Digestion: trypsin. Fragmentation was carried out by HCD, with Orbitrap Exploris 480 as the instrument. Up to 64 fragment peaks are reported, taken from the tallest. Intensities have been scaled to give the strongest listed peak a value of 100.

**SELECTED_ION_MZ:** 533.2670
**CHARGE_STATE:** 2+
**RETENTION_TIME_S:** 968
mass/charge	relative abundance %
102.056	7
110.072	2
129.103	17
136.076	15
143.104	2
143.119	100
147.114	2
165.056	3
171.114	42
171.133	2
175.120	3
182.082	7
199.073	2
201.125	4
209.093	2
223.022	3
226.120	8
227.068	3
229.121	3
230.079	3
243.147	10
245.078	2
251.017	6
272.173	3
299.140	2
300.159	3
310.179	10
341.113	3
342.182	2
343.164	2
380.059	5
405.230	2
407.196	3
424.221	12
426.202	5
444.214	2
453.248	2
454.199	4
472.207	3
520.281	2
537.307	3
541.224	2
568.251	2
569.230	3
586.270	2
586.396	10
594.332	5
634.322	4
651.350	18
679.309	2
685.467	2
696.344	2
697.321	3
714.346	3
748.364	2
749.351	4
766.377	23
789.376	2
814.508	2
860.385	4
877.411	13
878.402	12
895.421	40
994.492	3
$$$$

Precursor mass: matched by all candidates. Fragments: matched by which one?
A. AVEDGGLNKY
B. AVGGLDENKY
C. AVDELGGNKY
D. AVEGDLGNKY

Option A.

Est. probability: 99%
Marked peaks: 182.082 y1; 310.179 y2; 424.221 y3; 537.307 y4; 594.332 y5; 651.350 y6; 766.377 y7; 895.421 y8; 994.492 y9; 171.114 b2; 300.159 b3; 472.207 b5; 407.196 y3-NH3; 520.281 y4-NH3; 634.322 y6-NH3; 748.364 y7-H2O; 749.351 y7-NH3; 877.411 y8-H2O; 878.402 y8-NH3; 454.199 b5-H2O; 143.119 a2; 444.214 a5; 201.125 internal-VE-CO; 227.068 internal-ED-H2O; 229.121 internal-VE; 230.079 internal-DGG; 243.147 internal-NK; 245.078 internal-ED; 342.182 internal-GGLN; 343.164 internal-DGGL; 102.056 immonium E; 136.076 immonium Y